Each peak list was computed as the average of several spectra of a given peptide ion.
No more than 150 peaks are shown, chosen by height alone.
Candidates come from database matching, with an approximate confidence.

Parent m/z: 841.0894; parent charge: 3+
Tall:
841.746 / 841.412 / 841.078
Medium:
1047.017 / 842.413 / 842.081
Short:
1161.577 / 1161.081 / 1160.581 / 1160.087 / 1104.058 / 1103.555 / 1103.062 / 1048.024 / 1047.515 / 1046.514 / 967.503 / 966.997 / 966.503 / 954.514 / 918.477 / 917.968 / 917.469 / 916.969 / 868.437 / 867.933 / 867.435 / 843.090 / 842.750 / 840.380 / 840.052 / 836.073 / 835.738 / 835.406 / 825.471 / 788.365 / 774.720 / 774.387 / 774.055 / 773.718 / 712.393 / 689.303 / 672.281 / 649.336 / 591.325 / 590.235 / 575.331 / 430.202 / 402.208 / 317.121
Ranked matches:
#1 MANLC(+57.02)VVGGHSVN(+0.98)GVAEIHSEIVK (fairly high)
Elemental formula: C107H177N31O35S2; Calculated mass: 2520.2465 Da; Intensity explained: 90%; Bond coverage: 11 of 23
Annotated peaks: precursor+++ M+1 (841.412); precursor+++ M+2 (841.746); precursor+++ (841.078); precursor+++ M+3 (842.081); y(20)++ M+1 (1047.017); y(20)++ (1046.514); y(20)++ M+2 (1047.515); y(17)++ M+1 (867.933); y(17)++ (867.435); y(18)++ M+1 (917.469); y(22)+++ M+1 (774.055); y(18)++ (916.969); precursor-NH3+++ M+1 (835.738); precursor-NH3+++ M+2 (836.073); y(17)++ M+2 (868.437); b(3)+ (317.121); y(19)++ (966.503); b(5)+ (590.235); y(21)++ M+1 (1103.555); y(22)+++ (773.718); y(22)+++ M+2 (774.387); y(19)++ M+1 (966.997); y(22)++ M+1 (1160.581); a(4)+ (402.208); precursor-NH3+++ (835.406); y(21)++ (1103.062); y(6)+ (712.393); b(4)+ (430.202); y(18)++ M+2 (917.968); y(22)+++ M+3 (774.720); y(19)++ M+2 (967.503); b(6)+ (689.303); y(21)++ M+2 (1104.058); y(20)++ M+3 (1048.024); y(11)++ (591.325); y(22)++ M+2 (1161.081); y(22)++ (1160.087); b(7)+ (788.365); y(8)+ (954.514); y(18)++ M+3 (918.477); y(7)+ (825.471); b(6)-NH3+ (672.281); y(22)++ M+3 (1161.577); y(5)+ (575.331)

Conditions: Sample origin: Zea mays. The fragmentation method was CID.